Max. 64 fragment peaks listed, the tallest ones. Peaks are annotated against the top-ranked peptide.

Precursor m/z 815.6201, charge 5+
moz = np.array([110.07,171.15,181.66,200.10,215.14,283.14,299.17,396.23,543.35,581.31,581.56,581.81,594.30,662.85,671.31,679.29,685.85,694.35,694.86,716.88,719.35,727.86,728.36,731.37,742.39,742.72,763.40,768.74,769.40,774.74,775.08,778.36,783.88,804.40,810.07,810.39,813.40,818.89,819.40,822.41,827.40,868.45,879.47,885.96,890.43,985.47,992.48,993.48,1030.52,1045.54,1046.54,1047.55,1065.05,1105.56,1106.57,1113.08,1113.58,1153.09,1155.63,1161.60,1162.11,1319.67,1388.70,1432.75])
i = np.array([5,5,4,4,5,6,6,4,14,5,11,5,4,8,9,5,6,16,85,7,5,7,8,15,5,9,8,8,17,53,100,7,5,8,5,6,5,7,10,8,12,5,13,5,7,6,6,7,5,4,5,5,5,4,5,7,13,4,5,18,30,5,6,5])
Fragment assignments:
* 110.07 = imm. H
* 215.14 = y4-NH3(2+)
* 299.17 = VQA internal
* 396.23 = QAVP internal
* 543.35 = y5
* 671.31 = b12(2+)
* 719.35 = b13-NH3(2+)
* 727.86 = b13(2+)
* 728.36 = b13(2+)+i
* 742.39 = y21(3+)
* 742.72 = y21(3+)+i
* 774.74 = y22(3+)
* 775.08 = y22(3+)+i
* 804.40 = b8-H2O
* 818.89 = b15-NH3(2+)
* 819.40 = b15-NH3(2+)+i
* 822.41 = b8
* 827.40 = b15(2+)
* 985.47 = b9
* 1113.08 = y21(2+)
* 1113.58 = y21(2+)+i
* 1153.09 = b22(2+)
* 1155.63 = y11
* 1161.60 = y22(2+)
* 1162.11 = y22(2+)+i
Sequence: ESVQAHGIYNQNLQAVPPTGSISYINHSTSSIHPIVSK
Confidence in the match: 90%
Modified residues: none | Molecular formula: C179H281N51O58 | Error: +0.8 ppm | Explained intensity: 51% | Cleavages seen: 10 of 37 | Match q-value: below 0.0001 | Protein: Ribonucleoside-diphosphate reductase subunit alpha (nrdE, P9WH75) | Protein's organism: Mycobacterium tuberculosis | Residues the ladder does not order: E1-I8, N10-N12, Q14-A15, P18-I22, S23-H27, S28-H33, P34-K38

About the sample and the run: Sample origin: Mycobacterium tuberculosis H37Rv. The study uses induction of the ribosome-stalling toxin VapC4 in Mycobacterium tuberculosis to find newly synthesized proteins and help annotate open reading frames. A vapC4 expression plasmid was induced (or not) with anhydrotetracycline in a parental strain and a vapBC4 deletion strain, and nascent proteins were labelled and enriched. Digestion protease: trypsin. The peptides were measured on Orbitrap Eclipse.